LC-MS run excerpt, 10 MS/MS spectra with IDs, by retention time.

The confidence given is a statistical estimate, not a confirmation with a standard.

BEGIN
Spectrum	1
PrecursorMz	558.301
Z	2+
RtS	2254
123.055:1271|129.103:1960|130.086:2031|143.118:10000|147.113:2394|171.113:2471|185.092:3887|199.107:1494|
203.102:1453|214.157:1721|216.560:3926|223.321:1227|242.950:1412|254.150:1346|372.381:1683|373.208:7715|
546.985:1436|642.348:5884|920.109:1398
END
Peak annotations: y1 +K 147.113 | b2 +GL 171.113 | b4 +TT 373.208 | b7 +TPA 642.348 | y1-H2O 129.103 | y1-NH3 130.086 | b3-H2O 254.150 | a2 143.118 | int. TT-H2O 185.092 | int. TP 199.107 | int. TT 203.102
First choice: GLTTTPATPEK
Match confidence: 90%
PTMs: none
Protein: DUF221 domain-containing protein (KXV57_004608, A0A229Y0Q6)

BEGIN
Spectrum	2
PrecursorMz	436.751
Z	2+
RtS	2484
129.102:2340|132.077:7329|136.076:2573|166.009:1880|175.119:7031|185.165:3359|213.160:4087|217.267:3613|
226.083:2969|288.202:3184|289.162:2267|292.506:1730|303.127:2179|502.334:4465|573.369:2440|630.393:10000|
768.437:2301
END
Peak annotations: y1 +R 175.119 | y2 +L 288.202 | y4 +TL 502.334 | y5 +A 573.369 | y6 +G 630.393 | b2-NH3 226.083
First choice: NQGATLLR
Match confidence: 99%
PTMs: none
Protein: Nephrocystin 3-like N-terminal domain-containing protein (KXV57_000471, A0A9P8N8D5)

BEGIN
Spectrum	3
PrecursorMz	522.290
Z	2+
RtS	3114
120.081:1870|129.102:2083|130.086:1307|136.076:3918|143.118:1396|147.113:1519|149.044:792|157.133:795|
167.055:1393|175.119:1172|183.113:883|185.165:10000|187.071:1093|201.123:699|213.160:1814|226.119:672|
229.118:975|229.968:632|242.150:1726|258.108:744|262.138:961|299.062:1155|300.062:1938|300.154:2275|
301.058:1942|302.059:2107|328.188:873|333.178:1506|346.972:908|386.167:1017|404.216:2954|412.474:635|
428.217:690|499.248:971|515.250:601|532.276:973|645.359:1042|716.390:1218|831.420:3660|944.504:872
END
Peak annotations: y1 +K 147.113 | y2 +D 262.138 | y3 +A 333.178 | y4 +A 404.216 | y5 +Q 532.276 | y6 +L 645.359 | y7 +A 716.390 | y8 +D 831.420 | y9 +I 944.504 | b2 +VI 213.160 | b3 +D 328.188 | y1-H2O 129.102 | y1-NH3 130.086 | y5-NH3 515.250 | a2 185.165 | int. DA 187.071 | int. ID-CO 201.123 | int. ID 229.118 | int. LQ 242.150 | int. AAD 258.108 | int. IDA 300.154 | int. QAAD 386.167 | int. DALQ 428.217
First choice: VIDALQAADK
Match confidence: 99%
PTMs: none
Protein: Peroxiredoxin 1 (PRX1_2, A0A229W4F2)

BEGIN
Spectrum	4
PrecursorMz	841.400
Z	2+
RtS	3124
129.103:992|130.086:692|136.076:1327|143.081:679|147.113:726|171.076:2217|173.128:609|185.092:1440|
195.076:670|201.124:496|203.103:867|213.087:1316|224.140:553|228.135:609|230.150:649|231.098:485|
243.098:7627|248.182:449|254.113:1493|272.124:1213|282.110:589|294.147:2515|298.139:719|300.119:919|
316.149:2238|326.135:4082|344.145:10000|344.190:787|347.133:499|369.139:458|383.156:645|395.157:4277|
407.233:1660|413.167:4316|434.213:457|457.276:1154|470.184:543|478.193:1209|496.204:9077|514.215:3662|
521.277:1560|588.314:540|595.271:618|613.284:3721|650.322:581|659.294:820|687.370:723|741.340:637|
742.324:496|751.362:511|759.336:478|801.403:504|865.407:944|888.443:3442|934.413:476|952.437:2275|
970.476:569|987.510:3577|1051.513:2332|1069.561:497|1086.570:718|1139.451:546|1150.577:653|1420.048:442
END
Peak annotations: y1 +K 147.113 | y2 +M[Oxidation] 294.147 | y3 +L 407.233 | y4 +N 521.277 | y5 +E 650.322 | y6 +T 751.362 | y7 +N 865.407 | y8 +S 952.437 | y9 +V 1051.513 | y10 +V 1150.577 | b2 +[Acetyl]-AE 243.098 | b3 +T 344.145 | y1-H2O 129.103 | y1-NH3 130.086 | y2-CH4SO 230.150 | y4-CH4SO 457.276 | y6-CH4SO 687.370 | y8-CH4SO 888.443 | y9-CH4SO 987.510 | b3-H2O 326.135 | b4-H2O 413.167 | b5-H2O 514.215 | b6-H2O 613.284 | a3 316.149 | int. TV-CO 173.128 | int. TV 201.124 | int. ET-CO 203.103 | int. ET-H2O 213.087 | int. NL 228.135 | int. ET 231.098
First choice: [Acetyl]-AETSTVVSNTENLM[Oxidation]K
Match confidence: 99%
PTMs: acetylation on the N-terminus and oxidation on M14
Protein: Glutamine synthetase (KXV57_001995, A0A9P8N8K8)

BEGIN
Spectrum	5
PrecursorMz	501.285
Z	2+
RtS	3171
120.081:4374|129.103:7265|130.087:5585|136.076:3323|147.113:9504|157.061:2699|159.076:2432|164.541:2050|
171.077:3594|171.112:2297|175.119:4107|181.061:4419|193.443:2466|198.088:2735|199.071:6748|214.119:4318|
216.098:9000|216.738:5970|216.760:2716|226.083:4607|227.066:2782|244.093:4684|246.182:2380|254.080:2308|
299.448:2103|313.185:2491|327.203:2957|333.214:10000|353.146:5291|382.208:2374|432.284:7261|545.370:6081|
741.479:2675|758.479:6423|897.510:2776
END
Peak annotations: y1 +K 147.113 | y2 +V 246.182 | y3 +S 333.214 | y4 +V 432.284 | y5 +I 545.370 | y8 +GGV 758.479 | b2 +NE 244.093 | y1-H2O 129.103 | y1-NH3 130.087 | b2-H2O 226.083 | b2-NH3 227.066 | a2 216.098 | int. GGV 214.119 | int. GGVI 327.203
First choice: NEGGVIVSVK
Match confidence: 99%
PTMs: none
Protein: rRNA 2'-O-methyltransferase fibrillarin (NOP1, Q6MY67)

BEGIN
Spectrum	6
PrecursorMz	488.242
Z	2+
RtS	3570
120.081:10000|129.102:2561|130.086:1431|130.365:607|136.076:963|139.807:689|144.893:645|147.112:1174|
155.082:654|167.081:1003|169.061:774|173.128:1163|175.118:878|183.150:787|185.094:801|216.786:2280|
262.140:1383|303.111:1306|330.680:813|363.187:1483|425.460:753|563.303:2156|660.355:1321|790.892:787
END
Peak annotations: y1 +K 147.112 | y2 +D 262.140 | y3 +T 363.187 | y5 +SI 563.303 | y6 +P 660.355 | y6++ 330.680 | b2 +[Gln->pyro-Glu]-QG 169.061 | y1-H2O 129.102 | y1-NH3 130.086 | int. PS-H2O 167.081 | int. PS 185.094 | imm. F 120.081
First choice: [Gln->pyro-Glu]-QGFPSITDK
Match confidence: 99%
PTMs: cyclisation to pyroglutamate on the N-terminus
Protein: Uncharacterized protein (KXV57_006215, A0A229W892)

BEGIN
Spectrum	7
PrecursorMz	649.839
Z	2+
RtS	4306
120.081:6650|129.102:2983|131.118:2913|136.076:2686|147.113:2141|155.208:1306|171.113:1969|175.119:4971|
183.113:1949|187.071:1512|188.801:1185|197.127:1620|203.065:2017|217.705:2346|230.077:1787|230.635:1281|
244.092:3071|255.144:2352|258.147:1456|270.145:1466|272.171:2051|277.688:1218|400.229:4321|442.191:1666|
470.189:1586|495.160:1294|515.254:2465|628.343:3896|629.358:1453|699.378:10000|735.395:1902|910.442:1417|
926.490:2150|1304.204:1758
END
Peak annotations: y1 +R 175.119 | y2 +P 272.171 | y3 +Q 400.229 | y4 +D 515.254 | y5 +L 628.343 | y6 +A 699.378 | y8 +NL 926.490 | b2 +LG 171.113 | b3 +S 258.147 | y2-NH3 255.144 | b5-NH3 470.189 | int. SD 203.065 | int. DN 230.077 | int. DQ 244.092
First choice: LGSDNLALDQPR
Match confidence: 99%
PTMs: none
Protein: NADH-ubiquinone oxidoreductase 78 kDa subunit, mitochondrial (NUO78, A0A229Y234)

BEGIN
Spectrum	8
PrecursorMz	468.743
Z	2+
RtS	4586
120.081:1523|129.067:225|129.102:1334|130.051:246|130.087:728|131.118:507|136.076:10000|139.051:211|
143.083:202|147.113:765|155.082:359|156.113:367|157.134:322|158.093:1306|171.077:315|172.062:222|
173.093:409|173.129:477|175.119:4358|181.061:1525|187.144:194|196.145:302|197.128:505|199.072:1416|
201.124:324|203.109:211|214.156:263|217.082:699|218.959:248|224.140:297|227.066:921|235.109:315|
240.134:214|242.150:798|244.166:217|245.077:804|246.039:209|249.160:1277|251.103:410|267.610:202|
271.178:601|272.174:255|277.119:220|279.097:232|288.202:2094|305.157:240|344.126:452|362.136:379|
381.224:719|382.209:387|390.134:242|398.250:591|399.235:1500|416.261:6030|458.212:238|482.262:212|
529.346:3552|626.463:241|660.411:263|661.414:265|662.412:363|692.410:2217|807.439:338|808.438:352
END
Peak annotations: y1 +R 175.119 | y2 +L 288.202 | y3 +Q 416.261 | y4 +I 529.346 | y5 +Y 692.410 | y6 +D 807.439 | b2 +ED 245.077 | y1-NH3 158.093 | y2-NH3 271.178 | y3-H2O 398.250 | y3-NH3 399.235 | b2-H2O 227.066 | b3-H2O 390.134 | a2 217.082 | int. IQ-CO 214.156 | int. IQ 242.150 | int. DY-CO 251.103 | int. DY 279.097 | imm. Y 136.076 | y6 isotope 808.438
First choice: EDYIQLR
Match confidence: 99%
PTMs: none
Protein: 60S ribosomal protein L10 (AFUA_2G09210, Q4X1P8)

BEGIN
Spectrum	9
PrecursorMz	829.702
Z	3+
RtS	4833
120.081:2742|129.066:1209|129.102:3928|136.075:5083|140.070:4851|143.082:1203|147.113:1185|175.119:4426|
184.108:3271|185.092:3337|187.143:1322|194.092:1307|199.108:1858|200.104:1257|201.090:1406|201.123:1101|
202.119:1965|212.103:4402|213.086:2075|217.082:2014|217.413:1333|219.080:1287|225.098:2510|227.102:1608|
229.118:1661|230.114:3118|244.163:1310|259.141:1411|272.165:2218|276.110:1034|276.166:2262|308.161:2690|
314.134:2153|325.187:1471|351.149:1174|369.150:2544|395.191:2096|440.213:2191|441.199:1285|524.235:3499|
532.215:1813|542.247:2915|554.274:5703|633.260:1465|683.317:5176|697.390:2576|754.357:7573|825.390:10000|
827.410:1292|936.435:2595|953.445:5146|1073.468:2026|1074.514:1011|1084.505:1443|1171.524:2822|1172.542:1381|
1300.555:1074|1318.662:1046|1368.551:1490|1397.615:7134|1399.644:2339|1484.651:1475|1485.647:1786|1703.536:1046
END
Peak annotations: y1 +R 175.119 | y2 +T 276.166 | y4 +FM 554.274 | y5 +E 683.317 | y6 +A 754.357 | y7 +A 825.390 | y8 +Q 953.445 | y10 +SM 1171.524 | y11 +E 1300.555 | y12 +P 1397.615 | y13 +S 1484.651 | b2 +QT 230.114 | y2-NH3 259.141 | b2-H2O 212.103 | b2-NH3 213.086 | b3-H2O 325.187 | b4-H2O 440.213 | b4-NH3 441.199 | b5-NH3 542.247 | a2 202.119 | int. AA 143.082 | int. SP 185.092 | int. PE-CO 199.108 | int. QA 200.104 | int. LD-CO 201.123 | int. DT 217.082 | int. SM 219.080 | int. SH 225.098 | int. PE 227.102 | int. LD 229.118 | int. SPE 314.134 | int. GSHS 369.150 | imm. F 120.081 | imm. Y 136.075 | y13 isotope 1485.647
First choice: QTLDTYGSHSPESMQAAEFMTR
Match confidence: 99%
PTMs: none
Protein: Nephrocystin 3-like N-terminal domain-containing protein (KXV57_000471, A0A9P8N8D5)

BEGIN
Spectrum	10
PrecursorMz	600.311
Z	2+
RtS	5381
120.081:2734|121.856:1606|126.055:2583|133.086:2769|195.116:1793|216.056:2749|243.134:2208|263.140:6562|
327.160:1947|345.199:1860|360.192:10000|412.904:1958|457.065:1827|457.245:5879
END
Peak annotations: y2 +PF 263.140 | y3 +P 360.192 | y4 +P 457.245 | b2 +IE 243.134 | imm. F 120.081
First choice: IEAQGMIPPPF
Match confidence: 90%
PTMs: none
Protein: Translocase of outer membrane 40 kDa subunit (KXV57_000783, A0A8H4MZ02)

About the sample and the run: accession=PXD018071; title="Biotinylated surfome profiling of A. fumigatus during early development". The origin of the sample is Aspergillus fumigatus CEA10. Recorded for this sample: strain: CEA10; extract: SDS buffer extract. Digested with trypsin. The instrument used was Q Exactive HF.